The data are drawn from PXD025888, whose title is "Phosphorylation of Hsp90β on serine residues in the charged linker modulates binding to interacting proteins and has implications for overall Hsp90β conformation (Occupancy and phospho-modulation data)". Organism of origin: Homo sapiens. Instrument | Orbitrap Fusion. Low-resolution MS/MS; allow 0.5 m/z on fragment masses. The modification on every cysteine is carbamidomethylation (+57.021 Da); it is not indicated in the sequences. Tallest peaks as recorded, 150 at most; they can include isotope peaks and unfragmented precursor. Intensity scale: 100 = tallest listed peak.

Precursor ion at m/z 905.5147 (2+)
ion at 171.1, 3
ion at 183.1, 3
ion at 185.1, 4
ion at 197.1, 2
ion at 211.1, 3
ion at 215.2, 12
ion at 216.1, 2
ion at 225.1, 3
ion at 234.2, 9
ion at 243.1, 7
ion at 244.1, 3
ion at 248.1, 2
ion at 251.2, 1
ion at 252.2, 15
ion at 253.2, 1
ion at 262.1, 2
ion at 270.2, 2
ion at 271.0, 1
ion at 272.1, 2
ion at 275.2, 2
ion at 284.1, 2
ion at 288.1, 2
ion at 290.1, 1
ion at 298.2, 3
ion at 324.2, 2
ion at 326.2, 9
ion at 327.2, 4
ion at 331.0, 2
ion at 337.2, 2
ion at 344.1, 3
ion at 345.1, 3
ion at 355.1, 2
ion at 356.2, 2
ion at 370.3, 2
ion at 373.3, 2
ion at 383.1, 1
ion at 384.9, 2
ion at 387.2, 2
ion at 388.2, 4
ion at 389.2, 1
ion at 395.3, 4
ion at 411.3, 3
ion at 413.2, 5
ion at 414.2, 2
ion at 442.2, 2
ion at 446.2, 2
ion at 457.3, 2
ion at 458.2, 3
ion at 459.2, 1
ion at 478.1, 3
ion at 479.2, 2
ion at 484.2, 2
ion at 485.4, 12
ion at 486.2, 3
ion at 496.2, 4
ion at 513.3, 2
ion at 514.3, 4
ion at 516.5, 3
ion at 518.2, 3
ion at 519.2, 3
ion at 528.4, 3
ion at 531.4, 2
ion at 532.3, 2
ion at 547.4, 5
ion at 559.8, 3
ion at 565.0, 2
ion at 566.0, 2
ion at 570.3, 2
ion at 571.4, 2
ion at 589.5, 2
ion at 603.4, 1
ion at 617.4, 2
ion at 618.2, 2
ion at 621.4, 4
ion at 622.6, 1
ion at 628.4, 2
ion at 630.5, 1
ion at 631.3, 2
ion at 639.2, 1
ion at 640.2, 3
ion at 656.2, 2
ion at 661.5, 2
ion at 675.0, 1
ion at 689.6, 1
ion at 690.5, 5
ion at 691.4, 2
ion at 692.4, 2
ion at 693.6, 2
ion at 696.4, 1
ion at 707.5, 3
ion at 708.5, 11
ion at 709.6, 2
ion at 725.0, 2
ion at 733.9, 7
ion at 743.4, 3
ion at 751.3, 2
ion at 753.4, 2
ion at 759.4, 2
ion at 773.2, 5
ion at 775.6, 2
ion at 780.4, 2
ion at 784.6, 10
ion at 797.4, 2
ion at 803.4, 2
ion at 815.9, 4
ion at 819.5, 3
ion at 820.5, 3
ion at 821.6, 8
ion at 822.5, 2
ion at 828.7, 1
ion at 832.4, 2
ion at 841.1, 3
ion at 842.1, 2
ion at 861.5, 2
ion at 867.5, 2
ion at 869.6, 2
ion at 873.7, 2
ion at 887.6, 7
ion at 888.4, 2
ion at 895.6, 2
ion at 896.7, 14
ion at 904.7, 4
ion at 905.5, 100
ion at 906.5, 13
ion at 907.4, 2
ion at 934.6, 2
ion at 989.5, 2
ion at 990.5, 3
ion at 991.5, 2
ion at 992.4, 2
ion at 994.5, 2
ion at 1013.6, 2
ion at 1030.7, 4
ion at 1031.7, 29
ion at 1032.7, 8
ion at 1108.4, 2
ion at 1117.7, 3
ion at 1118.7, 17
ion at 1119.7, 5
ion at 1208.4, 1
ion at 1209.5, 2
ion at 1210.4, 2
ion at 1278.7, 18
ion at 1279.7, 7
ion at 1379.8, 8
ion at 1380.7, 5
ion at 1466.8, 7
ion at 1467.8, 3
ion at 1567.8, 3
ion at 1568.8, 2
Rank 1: ELTSTCSPIISK(+8)PK(+8)PK(+8) (almost certain)
Molecular formula: C60[13C]18H136N14[15N]6O25S
Calculated mass: 1809.0132 Da
Intensity explained: 45%
Cleavages seen: 14 of 15
Source protein: Heat shock 70 kDa protein 4 (HSPA4, P34932)
Position in protein: 774-789
Taxon: Homo sapiens
Matched peaks: 252.2 [y2+]; 388.2 [y3+]; 485.4 [y4+]; 621.4 [y5+]; 708.5 [y6+]; 821.6 [y7+]; 934.6 [y8+]; 1031.7 [y9+]; 516.5 [y9++]; 1118.7 [y10+]; 559.8 [y10++]; 1278.7 [y11+]; 1379.8 [y12+]; 1466.8 [y13+]; 733.9 [y13++]; 1567.8 [y14+]; 784.6 [y14++]; 841.1 [y15++]; 243.1 [b2+]; 344.1 [b3+]; 532.3 [b5+]; 692.4 [b6+]; 989.5 [b9+]; 234.2 [y2-H2O+]; 370.3 [y3-H2O+]; 1013.6 [y9-H2O+]; 225.1 [b2-H2O+]; 326.2 [b3-H2O+]; 413.2 [b4-H2O+]; 514.3 [b5-H2O+]; 215.2 [a2+]; 751.3 [a7+]; 896.7 [precursor-H2O++]; 389.2 [y3+ 13C]; 414.2 [b4-H2O+ 13C]; 486.2 [y4+ 13C]; 622.6 [y5+ 13C]; 709.6 [y6+ 13C]; 822.5 [y7+ 13C]; 1032.7 [y9+ 13C]; 1119.7 [y10+ 13C]; 1279.7 [y11+ 13C]; 1380.7 [y12+ 13C]; 1467.8 [y13+ 13C]; 1568.8 [y14+ 13C]